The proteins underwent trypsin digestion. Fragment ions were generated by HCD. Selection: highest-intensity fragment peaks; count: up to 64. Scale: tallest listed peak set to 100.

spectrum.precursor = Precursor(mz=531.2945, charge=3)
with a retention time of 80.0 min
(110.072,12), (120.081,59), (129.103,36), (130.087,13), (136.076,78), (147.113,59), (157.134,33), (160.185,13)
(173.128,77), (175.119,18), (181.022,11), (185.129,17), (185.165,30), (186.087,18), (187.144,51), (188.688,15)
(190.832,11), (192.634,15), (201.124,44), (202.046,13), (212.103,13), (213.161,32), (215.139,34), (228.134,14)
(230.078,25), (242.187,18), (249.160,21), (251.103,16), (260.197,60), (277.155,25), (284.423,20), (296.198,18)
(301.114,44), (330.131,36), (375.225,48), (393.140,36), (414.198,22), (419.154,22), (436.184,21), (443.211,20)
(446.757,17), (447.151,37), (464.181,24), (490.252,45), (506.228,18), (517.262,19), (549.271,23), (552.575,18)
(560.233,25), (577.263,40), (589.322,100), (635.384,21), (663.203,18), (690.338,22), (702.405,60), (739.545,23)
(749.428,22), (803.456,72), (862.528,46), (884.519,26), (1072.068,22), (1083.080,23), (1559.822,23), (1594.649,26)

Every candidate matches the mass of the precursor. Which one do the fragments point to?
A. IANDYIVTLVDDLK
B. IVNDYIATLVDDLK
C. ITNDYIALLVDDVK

Answer: A

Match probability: 0.99
Annotation: 129.103 [y1-H2O] | 130.087 [y1-NH3] | 136.076 [Y immonium] | 147.113 [y1] | 157.134 [a2] | 185.129 [b2] | 242.187 [y2-H2O] | 260.197 [y2] | 301.114 [internal AND] | 330.131 [internal VDD] | 375.225 [y3] | 393.140 [internal NDY] | 414.198 [b4] | 464.181 [internal ANDY] | 490.252 [y4] | 506.228 [internal NDYI] | 549.271 [a5] | 560.233 [b5-NH3] | 577.263 [b5] | 589.322 [y5] | 702.405 [y6] | 803.456 [y7] | 884.519 [y8-H2O]